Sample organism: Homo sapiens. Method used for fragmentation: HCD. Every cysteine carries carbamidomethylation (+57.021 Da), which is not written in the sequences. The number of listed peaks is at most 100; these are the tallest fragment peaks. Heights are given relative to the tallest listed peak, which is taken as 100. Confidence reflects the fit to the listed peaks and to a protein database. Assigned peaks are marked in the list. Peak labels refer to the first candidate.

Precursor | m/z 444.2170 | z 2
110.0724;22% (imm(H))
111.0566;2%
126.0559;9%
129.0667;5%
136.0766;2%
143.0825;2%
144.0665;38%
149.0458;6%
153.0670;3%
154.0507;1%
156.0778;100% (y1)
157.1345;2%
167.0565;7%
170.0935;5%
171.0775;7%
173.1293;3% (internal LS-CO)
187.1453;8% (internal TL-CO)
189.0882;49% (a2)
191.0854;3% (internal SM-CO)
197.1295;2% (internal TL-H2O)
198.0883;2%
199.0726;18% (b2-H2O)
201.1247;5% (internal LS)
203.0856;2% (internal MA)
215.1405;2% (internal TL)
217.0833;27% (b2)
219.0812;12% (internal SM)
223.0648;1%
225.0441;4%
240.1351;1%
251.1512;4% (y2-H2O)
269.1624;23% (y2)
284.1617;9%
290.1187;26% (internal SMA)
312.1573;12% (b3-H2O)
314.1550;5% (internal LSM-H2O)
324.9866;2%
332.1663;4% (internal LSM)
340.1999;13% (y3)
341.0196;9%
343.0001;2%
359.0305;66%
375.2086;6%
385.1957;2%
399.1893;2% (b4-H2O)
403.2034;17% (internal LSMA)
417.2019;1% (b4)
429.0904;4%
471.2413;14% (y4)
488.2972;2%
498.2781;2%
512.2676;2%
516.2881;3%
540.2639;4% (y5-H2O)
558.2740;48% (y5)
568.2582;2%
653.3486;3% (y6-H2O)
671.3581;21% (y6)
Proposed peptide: DTLSMAIH
Estimated confidence: 0.99
PTMs: none | Molecular formula: C37H62N10O13S | Precursor error: -2.7 ppm | Explained intensity: 68% | Bonds covered: 6 of 7 | Protein: Differentially expressed in FDCP 6 homolog (DEF6, Q9H4E7) | Species: Homo sapiens | Neutral mass: 886.419 Da